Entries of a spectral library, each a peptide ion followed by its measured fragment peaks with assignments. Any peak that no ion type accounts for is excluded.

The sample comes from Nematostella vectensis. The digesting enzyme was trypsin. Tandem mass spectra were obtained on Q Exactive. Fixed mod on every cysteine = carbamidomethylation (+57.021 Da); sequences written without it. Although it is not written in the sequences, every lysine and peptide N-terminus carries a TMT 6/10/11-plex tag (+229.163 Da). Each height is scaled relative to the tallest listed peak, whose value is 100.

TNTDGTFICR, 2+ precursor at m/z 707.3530
[
    112.087/13 <imm. R-NH3>
    120.081/46 <imm. F>
    133.043/12 <imm. C(cam)>
    158.092/13 <y1-NH3+>
    175.119/76 <y1+>
    230.170/100 <cleaved tag>
    303.222/11 <a1+>
    318.122/34 <y2-NH3+>
    331.217/18 <b1+>
    335.149/9 <y2+>
    445.261/10 <b2+>
    718.354/11 <b5+>
    753.369/99 <y6+>
    801.392/12 <b6-H2O+>
    819.402/35 <b6+>
    938.475/12 <a7+>
    966.471/34 <b7+>
    1079.556/12 <b8+>
    1083.485/17 <y9+>
]
Estimated probability: 0.99

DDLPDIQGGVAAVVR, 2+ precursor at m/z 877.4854
[
    175.119/47 <y1+>
    230.170/58 <cleaved tag>
    345.196/14 <b1+>
    460.224/100 <b2+>
    545.312/12 <a3+>
    573.307/31 <b3+>
    728.442/8 <y8+>
    785.385/34 <b5+>
    856.499/12 <y9+>
    868.480/13 <precursor-H2O++>
    898.471/9 <b6+>
    969.581/42 <y10+>
    1026.526/9 <b7+>
    1084.607/8 <y11+>
    1140.572/9 <b9+>
    1181.661/48 <y12+>
    1294.747/31 <y13+>
    1409.773/11 <y14+>
]
Estimated probability: 0.99

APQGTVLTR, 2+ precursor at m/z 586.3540
[
    112.087/10 <imm. R-NH3>
    158.092/11 <y1-NH3+>
    175.118/59 <y1+>
    226.118/9 <int(PQ)>
    230.169/100 <cleaved tag>
    259.139/10 <y2-NH3+>
    273.211/38 <a1+>
    301.206/64 <b1+>
    436.252/6 <y8++>
    646.386/9 <y6+>
    666.376/7 <b5-H2O+>
    684.385/19 <b5+>
    783.454/20 <b6+>
    871.496/77 <y8+>
    896.536/11 <b7+>
]
Estimated probability: 0.99

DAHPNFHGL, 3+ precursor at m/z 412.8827
[
    110.071/100 <imm. H>
    120.081/3 <imm. F>
    132.102/8 <y1+>
    181.108/3 <int(AH-CO)>
    189.122/6 <y2+>
    209.102/4 <int(AH)>
    212.102/11 <int(PN)>
    230.169/8 <cleaved tag>
    277.149/6 <b3++>
    326.180/8 <y3+>
    342.675/7 <y6++>
    345.196/22 <b1+>
    359.169/5 <int(PNF)>
    388.238/15 <a2+>
    416.233/27 <b2+>
    525.296/32 <a3+>
    553.291/17 <b3+>
    587.291/4 <y5+>
    684.343/3 <y6+>
    736.391/6 <a5+>
    764.385/23 <b5+>
    911.454/8 <b6+>
]
Estimated probability: 0.99

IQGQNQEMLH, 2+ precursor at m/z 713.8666
[
    101.071/4 <imm. Q>
    102.055/5 <imm. E>
    104.053/6 <imm. M>
    110.071/44 <imm. H>
    156.076/100 <y1+>
    230.169/15 <cleaved tag>
    243.108/3 <int(QN)>
    251.149/4 <y2-H2O+>
    258.108/3 <int(QE)>
    269.160/12 <y2+>
    315.258/3 <a1+>
    343.253/9 <b1+>
    471.311/12 <b2+>
    528.333/4 <b3+>
    628.396/2 <a4+>
    656.390/13 <b4+>
    770.433/11 <b5+>
    870.495/3 <a6+>
    881.465/3 <b6-NH3+>
    898.490/10 <b6+>
    999.538/6 <a7+>
    1010.506/4 <b7-NH3+>
    1027.533/28 <b7+>
    1130.579/4 <a8+>
    1141.546/3 <b8-NH3+>
    1158.573/17 <b8+>
    1271.658/4 <b9+>
]
Estimated probability: 0.99

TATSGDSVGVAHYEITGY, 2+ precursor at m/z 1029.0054
[
    110.071/100 <imm. H>
    136.075/6 <imm. Y>
    181.108/11 <int(AH-CO)>
    209.103/10 <int(AH)>
    230.169/17 <cleaved tag>
    273.134/8 <int(HY-CO)>
    293.112/6 <int(YE)>
    301.128/11 <int(HY)>
    331.217/8 <b1+>
    372.165/6 <int(AHY)>
    402.254/8 <b2+>
    412.159/7 <int(HYE-H2O)>
    430.171/7 <int(HYE)>
    501.208/7 <int(AHYE)>
    503.297/7 <b3+>
    762.380/19 <b6+>
    802.888/18 <b14++>
    849.413/15 <b7+>
    920.480/3 <a8+>
    930.470/9 <b8-H2O+>
    948.480/10 <b8+>
    987.490/3 <b9-H2O+>
    1005.502/36 <b9+>
    1076.572/5 <a10+>
    1104.571/25 <b10+>
    1175.608/41 <b11+>
    1284.669/11 <a12+>
    1312.665/23 <b12+>
    1447.734/6 <a13+>
    1475.731/10 <b13+>
]
Estimated probability: 0.99